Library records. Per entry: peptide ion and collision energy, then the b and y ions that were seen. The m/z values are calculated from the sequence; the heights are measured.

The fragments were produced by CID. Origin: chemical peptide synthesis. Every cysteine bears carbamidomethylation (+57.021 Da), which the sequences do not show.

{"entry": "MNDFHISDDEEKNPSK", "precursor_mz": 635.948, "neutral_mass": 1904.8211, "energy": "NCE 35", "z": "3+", "peak_list": {"223.1239": [13, "y4(2+)"],"234.1448": [27, "y2"],"246.0907": [67, "b2"],"287.1714": [40, "y5(2+)"],"331.1976": [107, "y3"],"351.6927": [53, "y6(2+)"],"361.1176": [146, "b3"],"416.2140": [93, "y7(2+)"],"423.1842": [13, "b7(2+)"],"445.2405": [146, "y4"],"473.7274": [519, "y8(2+)"],"480.6976": [67, "b8(2+)"],"508.1860": [40, "b4"],"531.2409": [53, "y9(2+)"],"538.2111": [80, "b9(2+)"],"573.3355": [133, "y5"],"574.7570": [213, "y10(2+)"],"602.7324": [53, "b10(2+)"],"631.2990": [27, "y11(2+)"],"645.2449": [67, "b5"],"667.2537": [27, "b11(2+)"],"699.8284": [546, "y12(2+)"],"702.3781": [107, "y6"],"731.3012": [40, "b12(2+)"],"758.3290": [146, "b6"],"773.3626": [440, "y13(2+)"],"788.3226": [120, "b13(2+)"],"831.4207": [932, "y7"],"836.8490": [27, "b14(2+)"],"845.3610": [160, "b7"],"880.3651": [386, "b15(2+)"],"887.8976": [999, "y15(2+)"],"946.4476": [40, "y8"],"960.3880": [226, "b8"],"1061.4746": [13, "y9"],"1075.4149": [80, "b9"],"1148.5066": [67, "y10"],"1204.4575": [53, "b10"],"1261.5907": [13, "y11"],"1333.5001": [40, "b11"]}}

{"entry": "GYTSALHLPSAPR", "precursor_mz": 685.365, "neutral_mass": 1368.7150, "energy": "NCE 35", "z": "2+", "peak_list": {"272.1717": [140, "y2"],"322.1397": [20, "b3"],"343.2088": [30, "y3"],"389.2219": [50, "y7(2+)"],"409.1718": [20, "b4"],"430.2408": [50, "y4"],"445.7640": [50, "y8(2+)"],"480.2089": [30, "b5"],"481.2825": [50, "y9(2+)"],"524.7985": [50, "y10(2+)"],"527.2936": [999, "y5"],"549.7825": [10, "b11(2+)"],"575.3224": [290, "y11(2+)"],"593.2930": [100, "b6"],"598.3090": [20, "b12(2+)"],"640.3777": [440, "y6"],"656.8541": [799, "y12(2+)"],"730.3519": [240, "b7"],"777.4366": [679, "y7"],"843.4359": [619, "b8"],"890.5207": [170, "y8"],"940.4887": [30, "b9"],"961.5578": [60, "y9"],"1027.5208": [20, "b10"],"1048.5898": [70, "y10"],"1098.5579": [120, "b11"],"1149.6375": [30, "y11"]}}

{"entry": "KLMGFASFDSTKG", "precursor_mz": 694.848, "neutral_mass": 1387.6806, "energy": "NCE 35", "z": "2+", "peak_list": {"204.1343": [40, "y2"],"242.1863": [70, "b2"],"305.1819": [70, "y3"],"324.6805": [10, "b6(2+)"],"371.1743": [20, "y7(2+)"],"373.2268": [120, "b3"],"392.2140": [380, "y4"],"406.6929": [40, "y8(2+)"],"430.2483": [80, "b4"],"441.7307": [20, "b8(2+)"],"499.2442": [20, "b9(2+)"],"507.2409": [110, "y5"],"542.7603": [50, "b10(2+)"],"574.2581": [40, "y11(2+)"],"577.3167": [320, "b5"],"593.2841": [40, "b11(2+)"],"630.8001": [190, "y12(2+)"],"648.3538": [450, "b6"],"654.3093": [170, "y6"],"657.3315": [460, "b12(2+)"],"735.3858": [120, "b7"],"741.3414": [330, "y7"],"812.3785": [480, "y8"],"882.4542": [180, "b8"],"959.4469": [190, "y9"],"997.4811": [819, "b9"],"1016.4683": [659, "y10"],"1084.5132": [180, "b10"],"1147.5088": [999, "y11"],"1185.5609": [879, "b11"],"1260.5929": [549, "y12"]}}

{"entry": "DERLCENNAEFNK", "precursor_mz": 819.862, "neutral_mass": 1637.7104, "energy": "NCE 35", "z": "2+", "peak_list": {"261.1557": [20, "y2"],"401.1779": [20, "b3"],"408.2242": [70, "y3"],"514.2620": [10, "b4"],"537.2667": [30, "y4"],"551.7327": [30, "b9(2+)"],"608.3038": [30, "y5"],"616.2540": [10, "b10(2+)"],"674.2927": [30, "b5"],"689.7883": [10, "b11(2+)"],"697.8277": [90, "y11(2+)"],"722.3468": [20, "y6"],"762.3490": [999, "y12(2+)"],"803.3352": [70, "b6"],"836.3897": [40, "y7"],"917.3782": [40, "b7"],"965.4323": [20, "y8"],"1031.4211": [50, "b8"],"1102.4583": [90, "b9"],"1125.4629": [20, "y9"],"1231.5007": [240, "b10"],"1238.5470": [20, "y10"],"1378.5692": [120, "b11"],"1492.6122": [50, "b12"]}}

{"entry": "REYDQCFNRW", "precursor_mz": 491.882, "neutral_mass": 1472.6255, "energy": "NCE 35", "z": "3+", "peak_list": {"205.0972": [160, "y1"],"282.6243": [10, "b4(2+)"],"286.1510": [50, "b2"],"311.6584": [190, "y4(2+)"],"346.6536": [400, "b5(2+)"],"361.1983": [120, "y2"],"391.6738": [460, "y5(2+)"],"426.6689": [999, "b6(2+)"],"449.2143": [130, "b3"],"455.7031": [210, "y6(2+)"],"475.2412": [839, "y3"],"500.2031": [170, "b7(2+)"],"513.2166": [20, "y7(2+)"],"557.2245": [60, "b8(2+)"],"564.2413": [210, "b4"],"594.7482": [20, "y8(2+)"],"622.3096": [969, "y4"],"635.2751": [529, "b9(2+)"],"659.2695": [20, "y9(2+)"],"692.2998": [310, "b5"],"782.3403": [280, "y5"],"852.3305": [110, "b6"]}}